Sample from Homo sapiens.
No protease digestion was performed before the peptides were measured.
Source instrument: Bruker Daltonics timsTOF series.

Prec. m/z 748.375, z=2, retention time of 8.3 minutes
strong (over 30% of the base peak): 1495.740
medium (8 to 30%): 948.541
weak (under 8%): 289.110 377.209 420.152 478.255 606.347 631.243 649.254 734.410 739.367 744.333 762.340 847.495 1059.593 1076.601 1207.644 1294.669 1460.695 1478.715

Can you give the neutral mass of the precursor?
1494.735 Da, i.e. (m/z − 1.00728) × 2.

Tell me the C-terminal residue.
Arginine (R)

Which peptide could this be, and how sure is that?
SNSMQTIQKTTTR [firm, 99%]

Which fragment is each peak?
- 377.21: y3+
- 478.26: y4+
- 606.35: y5+
- 734.41: y6+
- 847.50: y7+
- 948.54: y8+
- 1076.60: y9+
- 1207.64: y10+
- 1294.67: y11+
- 289.11: b3+
- 420.15: b4+
- 649.25: b6+
- 762.34: b7+
- 631.24: b6-H2O+
- 744.33: b7-H2O+
- 739.37: precursor-H2O++
- 1495.74: precursor+

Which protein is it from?
Keratin, type I cytoskeletal 18 (KRT18, P05783), residues 399 to 411.